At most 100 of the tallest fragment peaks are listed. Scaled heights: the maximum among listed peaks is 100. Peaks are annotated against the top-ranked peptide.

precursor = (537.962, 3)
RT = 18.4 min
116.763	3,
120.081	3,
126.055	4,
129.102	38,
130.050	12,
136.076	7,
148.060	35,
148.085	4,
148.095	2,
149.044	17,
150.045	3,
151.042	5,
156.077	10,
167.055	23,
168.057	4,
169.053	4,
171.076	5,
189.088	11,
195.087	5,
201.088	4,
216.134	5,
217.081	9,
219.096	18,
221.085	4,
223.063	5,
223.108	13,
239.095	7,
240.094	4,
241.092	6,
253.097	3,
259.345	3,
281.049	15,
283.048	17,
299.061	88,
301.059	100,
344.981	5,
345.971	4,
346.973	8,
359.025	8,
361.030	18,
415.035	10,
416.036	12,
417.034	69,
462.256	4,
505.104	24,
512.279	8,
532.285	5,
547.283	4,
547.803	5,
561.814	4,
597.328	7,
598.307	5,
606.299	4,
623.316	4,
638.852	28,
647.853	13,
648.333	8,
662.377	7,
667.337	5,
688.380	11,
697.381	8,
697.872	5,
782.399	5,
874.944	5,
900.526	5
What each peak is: 130.050 y1-H2O | 148.060 y1 | 201.088 y2-H2O | 216.134 b2 | 219.096 y2 | 512.279 b10++ | 532.285 precursor-NH3+++ | 561.814 b11++ | 597.328 b12++ | 638.852 b13-H2O++ | 647.853 b13++ | 688.380 b14-H2O++ | 697.381 b14++
Peptide: SKTKEGVVHGVATVAE (90%)
PTMs: none
Molecular formula: C69H118N20O24
Monoisotopic mass: 1610.8628 Da
Intensity explained: 20%
Cleavages seen: 7 of 15
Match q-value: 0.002
Protein: Alpha-synuclein (SNCA, P37840)
Position in protein: 42-57
Taxon: Homo sapiens
Order not shown by the fragments: S1-K2, T3-G10

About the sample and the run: The analysed material came from Homo sapiens. Recorded for this sample: material: blood serum; clinical group: healthy; extract: endogenous peptides (below 10 kDa ultrafiltrate, C18 desalted). No enzymatic digestion preceded the measurement of these peptides. MS instrument: Q Exactive HF.